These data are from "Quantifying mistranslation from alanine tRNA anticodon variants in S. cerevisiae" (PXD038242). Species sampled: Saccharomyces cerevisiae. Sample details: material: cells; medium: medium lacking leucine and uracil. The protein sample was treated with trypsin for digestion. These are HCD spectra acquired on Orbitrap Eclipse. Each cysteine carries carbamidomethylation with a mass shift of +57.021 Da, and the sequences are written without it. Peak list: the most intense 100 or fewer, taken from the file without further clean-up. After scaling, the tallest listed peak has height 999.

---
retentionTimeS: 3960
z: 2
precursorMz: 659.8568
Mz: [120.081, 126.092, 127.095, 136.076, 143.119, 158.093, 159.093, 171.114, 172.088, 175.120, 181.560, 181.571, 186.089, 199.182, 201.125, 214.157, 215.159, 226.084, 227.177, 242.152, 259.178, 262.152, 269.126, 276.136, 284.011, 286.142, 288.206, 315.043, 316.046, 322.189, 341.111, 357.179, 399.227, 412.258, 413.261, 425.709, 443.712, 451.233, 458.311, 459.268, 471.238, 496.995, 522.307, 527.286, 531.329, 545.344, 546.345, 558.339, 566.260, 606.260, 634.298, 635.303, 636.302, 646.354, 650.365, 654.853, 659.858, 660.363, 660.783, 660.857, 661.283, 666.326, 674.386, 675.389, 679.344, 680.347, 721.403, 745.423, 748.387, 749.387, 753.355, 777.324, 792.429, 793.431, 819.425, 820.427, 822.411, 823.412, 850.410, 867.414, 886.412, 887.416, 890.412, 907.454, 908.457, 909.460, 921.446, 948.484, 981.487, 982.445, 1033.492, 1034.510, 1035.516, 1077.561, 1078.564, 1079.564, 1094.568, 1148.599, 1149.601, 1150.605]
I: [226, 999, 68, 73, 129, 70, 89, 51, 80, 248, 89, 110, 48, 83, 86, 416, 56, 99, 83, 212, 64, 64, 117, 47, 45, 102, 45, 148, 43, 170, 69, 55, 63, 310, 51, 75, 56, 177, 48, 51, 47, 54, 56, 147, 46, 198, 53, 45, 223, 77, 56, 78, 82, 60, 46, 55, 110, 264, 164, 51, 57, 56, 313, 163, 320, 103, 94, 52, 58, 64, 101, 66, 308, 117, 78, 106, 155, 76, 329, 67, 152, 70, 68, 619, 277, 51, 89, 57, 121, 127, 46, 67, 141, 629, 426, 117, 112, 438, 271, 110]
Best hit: K(+42.01)AK(+42.01)DILDEFR (confidence 0.90)
Formula: C59H95N15O19; Calculated monoisotopic mass: 1317.6929 Da; Matched intensity: 57%; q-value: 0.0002
Peak identities:
immonium F	120.081
immonium K(ac)-17	126.092
immonium K(ac)-17 iso1	127.095
a(1)	143.119
y(1)-17	158.093
y(1)	175.120
internal IL-28	199.182
a(2)	214.157
a(2) iso1	215.159
internal IL	227.177
b(2)	242.152
internal K(+42.01)D	286.142
y(2)	322.189
internal AK(+42.01)D	357.179
internal K(+42.01)DI	399.227
b(3)	412.258
b(3) iso1	413.261
y(3)	451.233
b(4)	527.286
y(4)	566.260
precursor^2	659.858
y(5)	679.344
y(5) iso1	680.347
y(6)	792.429
y(6) iso1	793.431
y(7)	907.454
y(7) iso1	908.457
y(7) iso2	909.460
y(8)	1077.561
y(8) iso1	1078.564
y(8) iso2	1079.564
y(9)	1148.599
y(9) iso1	1149.601
y(9) iso2	1150.605